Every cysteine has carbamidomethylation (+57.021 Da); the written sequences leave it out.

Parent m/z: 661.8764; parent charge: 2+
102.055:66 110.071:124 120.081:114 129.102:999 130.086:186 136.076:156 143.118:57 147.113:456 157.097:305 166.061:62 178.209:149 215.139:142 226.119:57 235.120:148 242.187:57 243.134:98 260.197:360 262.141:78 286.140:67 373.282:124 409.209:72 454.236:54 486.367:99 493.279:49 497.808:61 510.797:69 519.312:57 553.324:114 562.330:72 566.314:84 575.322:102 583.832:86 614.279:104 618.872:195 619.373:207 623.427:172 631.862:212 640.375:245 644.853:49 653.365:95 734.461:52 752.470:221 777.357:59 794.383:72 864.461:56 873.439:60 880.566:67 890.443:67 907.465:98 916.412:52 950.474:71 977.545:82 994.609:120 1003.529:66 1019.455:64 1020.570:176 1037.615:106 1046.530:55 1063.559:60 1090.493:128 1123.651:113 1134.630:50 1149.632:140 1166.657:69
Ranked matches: no peptide assigned
Precursor neutral mass: 1321.738 Da

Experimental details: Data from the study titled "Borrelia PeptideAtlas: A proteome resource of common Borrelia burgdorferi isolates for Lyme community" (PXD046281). The sample was prepared from Borreliella burgdorferi. Sample details: run type: fraction series; strain: B31-5A4; extract: total proteome, high pH reversed-phase fractionation; fraction: fraction 13.